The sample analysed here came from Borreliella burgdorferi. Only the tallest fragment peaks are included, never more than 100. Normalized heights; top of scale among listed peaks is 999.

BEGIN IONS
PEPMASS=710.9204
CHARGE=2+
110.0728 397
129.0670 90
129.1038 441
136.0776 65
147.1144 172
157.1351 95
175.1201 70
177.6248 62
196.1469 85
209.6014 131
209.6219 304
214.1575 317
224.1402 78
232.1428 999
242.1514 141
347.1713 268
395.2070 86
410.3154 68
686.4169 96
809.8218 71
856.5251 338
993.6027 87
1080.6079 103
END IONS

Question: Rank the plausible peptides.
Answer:
  QIVSHGIIILN(deam)GR 0.99

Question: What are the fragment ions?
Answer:
* 110.0728 = imm. H
* 175.1201 = y1
* 214.1575 = a2
* 224.1402 = b2-H2O
* 232.1428 = y2
* 242.1514 = b2
* 347.1713 = y3
* 395.2070 = SHGI internal
* 686.4169 = y6
* 856.5251 = y8
* 993.6027 = y9
* 1080.6079 = y10

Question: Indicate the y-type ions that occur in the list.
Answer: y1, y2, y3, y6, y8, y9 and y10.

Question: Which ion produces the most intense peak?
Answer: m/z 232.1428 corresponds to y2, i.e. the last 2 residues (GR), charge 1+.